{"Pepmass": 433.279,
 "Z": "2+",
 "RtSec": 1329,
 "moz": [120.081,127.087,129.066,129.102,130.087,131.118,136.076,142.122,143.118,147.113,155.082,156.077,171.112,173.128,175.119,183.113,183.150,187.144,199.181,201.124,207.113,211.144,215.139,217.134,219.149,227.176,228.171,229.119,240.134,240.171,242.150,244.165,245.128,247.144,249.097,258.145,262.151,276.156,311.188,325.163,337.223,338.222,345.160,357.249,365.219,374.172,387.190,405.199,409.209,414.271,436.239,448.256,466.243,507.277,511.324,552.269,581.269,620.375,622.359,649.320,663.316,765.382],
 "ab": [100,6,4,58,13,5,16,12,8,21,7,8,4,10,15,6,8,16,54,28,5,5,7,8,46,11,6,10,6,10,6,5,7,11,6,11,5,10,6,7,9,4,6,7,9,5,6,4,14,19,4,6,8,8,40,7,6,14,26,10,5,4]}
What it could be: {"IIQPGPIK": "99%"}
Modifications: none
Theoretical neutral mass: 864.5433 Da
Intensity explained: 33%
Bond coverage: 5 of 7
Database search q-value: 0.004
Protein match: 2,4-dienoyl-CoA reductase [(3E)-enoyl-CoA-producing], mitochondrial (Decr1, Q9CQ62)
Protein's organism: Mus musculus
Labelled peaks: 129.10 = y1-H2O; 199.18 = a2; 511.32 = y5; 622.36 = y6-NH3; 147.11 = y1; 414.27 = y4; 130.09 = y1-NH3; 227.18 = b2; 365.22 = internal-PGPI; 337.22 = b3-H2O; 357.25 = y3

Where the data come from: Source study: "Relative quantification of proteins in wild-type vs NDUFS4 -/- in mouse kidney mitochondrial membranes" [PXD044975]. Derived from Mus musculus. Recorded for this sample: material: kidney mitochondrial membranes; genotype: Ndufs4 knockout (-/-); health: Leigh syndrome model; time: age 4-5 weeks. Digestion enzyme: trypsin. Peptides were fragmented with HCD and the spectra were recorded on Q Exactive HF.